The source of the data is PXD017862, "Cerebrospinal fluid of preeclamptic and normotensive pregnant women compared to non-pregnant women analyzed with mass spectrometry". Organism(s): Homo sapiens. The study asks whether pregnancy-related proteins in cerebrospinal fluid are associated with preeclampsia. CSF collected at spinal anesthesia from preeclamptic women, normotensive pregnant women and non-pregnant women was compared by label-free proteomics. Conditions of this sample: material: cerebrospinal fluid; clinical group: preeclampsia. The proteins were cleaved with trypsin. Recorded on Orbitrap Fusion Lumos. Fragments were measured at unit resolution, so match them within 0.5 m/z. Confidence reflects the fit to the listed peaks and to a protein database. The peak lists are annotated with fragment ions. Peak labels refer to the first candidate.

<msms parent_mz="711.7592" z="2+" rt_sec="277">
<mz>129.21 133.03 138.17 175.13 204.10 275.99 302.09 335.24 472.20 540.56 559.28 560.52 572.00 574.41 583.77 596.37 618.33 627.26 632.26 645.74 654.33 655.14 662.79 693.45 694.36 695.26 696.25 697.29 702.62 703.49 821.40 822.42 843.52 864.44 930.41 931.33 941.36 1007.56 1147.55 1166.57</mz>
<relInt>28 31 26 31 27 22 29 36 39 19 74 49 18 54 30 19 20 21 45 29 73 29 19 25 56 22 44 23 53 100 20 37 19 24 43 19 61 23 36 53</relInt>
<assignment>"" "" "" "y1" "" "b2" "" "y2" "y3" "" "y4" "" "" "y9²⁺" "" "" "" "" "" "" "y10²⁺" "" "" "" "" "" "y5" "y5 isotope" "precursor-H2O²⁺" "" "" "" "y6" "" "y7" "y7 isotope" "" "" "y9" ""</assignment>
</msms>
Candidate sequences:
1) DC(+57.02)GC(+57.02)SFHSHC(+57.02)R, 99%
Modifications: carbamidomethylation on C2, carbamidomethylation on C4 and carbamidomethylation on C10 | Chemical formula: C54H79N21O19S3 | Monoisotopic mass: 1421.5023 Da | Error: +1.1 ppm | Matched intensity: 40% | Cleavages seen: 9 of 10 | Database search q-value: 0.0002 | Protein: Multiple epidermal growth factor-like domains protein 8 (MEGF8, Q7Z7M0) | Residues: 1162-1172 | Protein's organism: Homo sapiens